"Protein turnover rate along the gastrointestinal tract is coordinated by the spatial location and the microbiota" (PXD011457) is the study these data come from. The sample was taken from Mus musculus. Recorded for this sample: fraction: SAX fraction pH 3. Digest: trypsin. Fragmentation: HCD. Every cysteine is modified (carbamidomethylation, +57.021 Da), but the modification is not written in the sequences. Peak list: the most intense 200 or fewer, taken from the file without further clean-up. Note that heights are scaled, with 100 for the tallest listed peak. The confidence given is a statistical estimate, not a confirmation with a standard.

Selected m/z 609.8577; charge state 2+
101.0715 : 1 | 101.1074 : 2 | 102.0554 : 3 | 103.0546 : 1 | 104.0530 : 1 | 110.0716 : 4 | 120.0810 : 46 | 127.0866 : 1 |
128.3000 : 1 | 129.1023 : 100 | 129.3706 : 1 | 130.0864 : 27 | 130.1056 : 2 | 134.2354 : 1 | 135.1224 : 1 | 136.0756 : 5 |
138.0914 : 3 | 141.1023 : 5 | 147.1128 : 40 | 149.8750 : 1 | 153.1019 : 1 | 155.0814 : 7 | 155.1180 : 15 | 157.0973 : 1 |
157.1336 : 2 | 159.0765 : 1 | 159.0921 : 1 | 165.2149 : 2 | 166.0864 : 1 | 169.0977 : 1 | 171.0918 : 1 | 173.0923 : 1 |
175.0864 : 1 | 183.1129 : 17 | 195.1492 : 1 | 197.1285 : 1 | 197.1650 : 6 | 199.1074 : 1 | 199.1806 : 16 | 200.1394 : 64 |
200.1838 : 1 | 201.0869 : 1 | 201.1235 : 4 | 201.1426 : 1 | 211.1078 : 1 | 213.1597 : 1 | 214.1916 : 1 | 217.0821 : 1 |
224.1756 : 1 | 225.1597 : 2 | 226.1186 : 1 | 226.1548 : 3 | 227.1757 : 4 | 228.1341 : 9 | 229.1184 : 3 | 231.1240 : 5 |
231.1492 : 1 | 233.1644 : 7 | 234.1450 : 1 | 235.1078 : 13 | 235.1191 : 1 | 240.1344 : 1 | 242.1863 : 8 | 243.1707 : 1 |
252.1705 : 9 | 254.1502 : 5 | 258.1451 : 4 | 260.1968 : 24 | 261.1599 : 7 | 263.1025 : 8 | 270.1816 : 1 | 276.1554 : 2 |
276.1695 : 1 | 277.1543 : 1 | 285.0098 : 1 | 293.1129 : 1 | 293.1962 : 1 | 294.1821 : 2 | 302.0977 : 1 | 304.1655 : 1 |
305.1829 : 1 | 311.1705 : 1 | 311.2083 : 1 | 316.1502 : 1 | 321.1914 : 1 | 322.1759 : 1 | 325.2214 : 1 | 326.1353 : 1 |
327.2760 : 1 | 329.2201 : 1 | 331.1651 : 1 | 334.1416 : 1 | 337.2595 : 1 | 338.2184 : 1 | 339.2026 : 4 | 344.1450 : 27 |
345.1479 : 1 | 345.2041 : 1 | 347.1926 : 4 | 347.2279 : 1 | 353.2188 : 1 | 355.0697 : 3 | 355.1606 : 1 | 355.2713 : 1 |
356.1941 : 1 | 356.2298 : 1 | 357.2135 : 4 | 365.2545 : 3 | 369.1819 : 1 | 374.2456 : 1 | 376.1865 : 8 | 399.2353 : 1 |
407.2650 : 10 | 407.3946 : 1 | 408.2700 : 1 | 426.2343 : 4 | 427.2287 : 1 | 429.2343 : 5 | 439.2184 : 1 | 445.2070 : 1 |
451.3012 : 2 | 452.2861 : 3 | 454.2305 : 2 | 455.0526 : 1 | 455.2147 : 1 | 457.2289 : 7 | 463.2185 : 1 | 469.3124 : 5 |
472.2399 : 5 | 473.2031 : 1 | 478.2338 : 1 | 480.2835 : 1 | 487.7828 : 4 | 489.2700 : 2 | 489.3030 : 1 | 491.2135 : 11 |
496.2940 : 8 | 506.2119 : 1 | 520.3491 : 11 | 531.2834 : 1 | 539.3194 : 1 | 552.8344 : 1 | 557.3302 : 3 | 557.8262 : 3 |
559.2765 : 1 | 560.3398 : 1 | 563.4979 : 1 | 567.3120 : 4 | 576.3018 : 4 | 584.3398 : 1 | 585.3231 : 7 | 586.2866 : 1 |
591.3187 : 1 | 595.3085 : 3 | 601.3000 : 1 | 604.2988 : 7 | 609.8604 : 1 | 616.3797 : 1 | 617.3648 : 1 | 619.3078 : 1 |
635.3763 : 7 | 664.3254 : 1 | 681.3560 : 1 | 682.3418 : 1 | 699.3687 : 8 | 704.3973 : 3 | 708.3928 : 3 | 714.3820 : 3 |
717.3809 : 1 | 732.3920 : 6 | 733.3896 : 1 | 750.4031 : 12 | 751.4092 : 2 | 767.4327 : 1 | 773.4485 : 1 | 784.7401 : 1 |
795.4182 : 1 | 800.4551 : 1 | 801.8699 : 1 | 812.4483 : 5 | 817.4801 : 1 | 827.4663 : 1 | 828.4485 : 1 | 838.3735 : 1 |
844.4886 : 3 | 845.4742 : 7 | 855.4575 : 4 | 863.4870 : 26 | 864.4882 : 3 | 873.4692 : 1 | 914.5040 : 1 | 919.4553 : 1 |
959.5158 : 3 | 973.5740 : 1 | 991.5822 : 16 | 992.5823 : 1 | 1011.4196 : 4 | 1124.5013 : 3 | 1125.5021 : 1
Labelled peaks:
147.1128	y1+ +K
260.1968	y2+ +L
407.2650	y3+ +F
520.3491	y4+ +L
635.3763	y5+ +D
750.4031	y6+ +D
863.4870	y7+ +L
991.5822	y8+ +K
496.2940	y8++
552.8344	y9++ +L
228.1341	b2+ +NL
356.2298	b3+ +K
469.3124	b4+ +L
584.3398	b5+ +D
699.3687	b6+ +D
812.4483	b7+ +L
959.5158	b8+ +F
129.1023	y1-H2O+
130.0864	y1-NH3+
242.1863	y2-H2O+
243.1707	y2-NH3+
617.3648	y5-H2O+
732.3920	y6-H2O+
845.4742	y7-H2O+
973.5740	y8-H2O+
487.7828	y8-NH3++
211.1078	b2-NH3+
338.2184	b3-H2O+
339.2026	b3-NH3+
451.3012	b4-H2O+
452.2861	b4-NH3+
567.3120	b5-NH3+
681.3560	b6-H2O+
682.3418	b6-NH3+
795.4182	b7-NH3+
200.1394	a2+
609.8604	precursor++
201.1235	int(LD-CO)
229.1184	int(LD)
233.1644	int(LF-CO)
261.1599	int(LF)
344.1450	int(LDD)
355.2713	int(LKL)
357.2135	int(KLD)
374.2456	int(LFL)
376.1865	int(DLF)
457.2289	int(LDDL)
472.2399	int(KLDD)
489.2700	int(DLFL)
491.2135	int(DDLF)
101.1074	K immonium
120.0810	F immonium
130.1056	y1-H2O+ iso1
345.1479	int(LDD) iso1
408.2700	y3+ iso1
733.3896	y6-H2O+ iso1
751.4092	y6+ iso1
864.4882	y7+ iso1
992.5823	y8+ iso1
Ranked matches:
1. NLKLDDLFLK	high
Modifications: none; Chemical formula: C57H95N13O16; Theoretical neutral mass: 1217.7020 Da; Intensity explained: 66%; Protein: Leucine-rich PPR motif-containing protein, mitochondrial (Lrpprc, Q6PB66); Position in protein: 1346-1355; Stretches of unproven order: none